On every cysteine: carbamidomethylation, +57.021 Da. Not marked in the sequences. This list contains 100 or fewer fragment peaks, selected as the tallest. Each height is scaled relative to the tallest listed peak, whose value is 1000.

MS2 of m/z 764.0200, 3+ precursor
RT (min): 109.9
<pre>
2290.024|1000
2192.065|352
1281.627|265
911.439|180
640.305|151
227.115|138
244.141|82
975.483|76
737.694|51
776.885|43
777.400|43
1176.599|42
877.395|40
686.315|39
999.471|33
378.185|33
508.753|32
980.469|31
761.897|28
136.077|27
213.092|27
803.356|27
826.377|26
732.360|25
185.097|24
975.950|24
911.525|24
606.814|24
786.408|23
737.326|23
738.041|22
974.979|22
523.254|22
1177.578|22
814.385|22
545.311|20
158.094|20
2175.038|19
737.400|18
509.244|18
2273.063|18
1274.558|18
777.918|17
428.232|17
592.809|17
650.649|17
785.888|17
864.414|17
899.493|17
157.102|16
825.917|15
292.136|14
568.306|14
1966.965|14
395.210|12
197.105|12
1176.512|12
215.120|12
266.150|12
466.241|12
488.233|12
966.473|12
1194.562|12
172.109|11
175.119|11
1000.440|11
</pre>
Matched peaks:
  175.119 y1 +R
  395.210 y3 +YG
  466.241 y4 +A
  523.254 y5 +G
  686.315 y6 +Y
  814.385 y7 +Q
  911.439 y8 +P
  1274.558 y11 +PVS[Phospho]
  244.141 b2 +SR
  428.232 b4 +PS
  640.305 b6 +PD
  803.356 b7 +Y
  508.753 b9^2+ +GR
  606.814 b11^2+ +PV
  158.094 y1-NH3
  378.185 y3-NH3
  980.469 y9-H3PO4
  1176.599 y11-H3PO4
  776.885 y14-H3PO4^2+
  974.979 y18-H3PO4^2+
  227.115 b2-NH3
  999.471 b9-NH3
  1281.627 b12-H3PO4
  136.077 Y immonium
Putative peptide: SRPSPDYGRPVS[Phospho]PQYGAYGR
How sure: almost certain, 99%
Also possible: none
Modified residues: phosphorylation on S12; Elemental formula: C97H145N30O33P; Monoisotopic mass: 2289.0328 Da; Error: +2.3 ppm; Intensity explained: 37%; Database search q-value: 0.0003

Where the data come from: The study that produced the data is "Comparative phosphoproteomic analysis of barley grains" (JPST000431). The study asks how abscisic acid signalling through protein phosphorylation changes during after-ripening, when barley seed dormancy is lost. Phosphoproteomes of embryos from barley grains were compared. Recorded for this sample: organism: Hordeum vulgare; material: seed embryo; extract: phosphopeptide enrichment (HAMMOC). The proteins had been digested by trypsin. The instrument used was TripleTOF 5600.